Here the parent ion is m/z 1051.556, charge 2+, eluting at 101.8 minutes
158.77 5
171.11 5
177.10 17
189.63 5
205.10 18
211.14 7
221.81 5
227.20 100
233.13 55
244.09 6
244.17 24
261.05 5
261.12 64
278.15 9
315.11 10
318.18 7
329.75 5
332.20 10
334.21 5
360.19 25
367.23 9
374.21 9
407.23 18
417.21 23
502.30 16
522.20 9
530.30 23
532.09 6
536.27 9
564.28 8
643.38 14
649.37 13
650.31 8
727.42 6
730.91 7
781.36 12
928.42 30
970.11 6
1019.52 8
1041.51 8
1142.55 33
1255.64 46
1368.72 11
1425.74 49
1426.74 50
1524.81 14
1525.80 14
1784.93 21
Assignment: GFLPYVGIITIFMNEYPK
Match confidence: 99%
Mods: none | Calculated mass: 2101.0958 Da | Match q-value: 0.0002 | Taxon: Drosophila melanogaster | Order taken from the database: G1-F2, P4-Y5, P17-K18
Fragment matches:
177.10  a2
205.10  b2
244.17  y2
318.18  b3
360.19  int PYV
374.21  int LPY
407.23  y3
417.21  int PYVG
522.20  int FMNE
530.30  int PYVGI
536.27  y4
643.38  int PYVGII
650.31  y5
781.36  y6
928.42  y7
1041.51  y8
1142.55  y9
1255.64  y10
1368.72  y11
1425.74  y12
1426.74  y12 isotope
1524.81  y13
1525.80  y13 isotope
1784.93  y15

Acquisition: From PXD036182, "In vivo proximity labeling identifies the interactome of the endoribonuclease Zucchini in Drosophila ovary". The biological material was derived from Drosophila melanogaster. Recorded for this sample: material: ovary; extract: streptavidin-enriched biotinylated peptides. Proteolysis was carried out with trypsin. Acquired on Orbitrap Eclipse with HCD.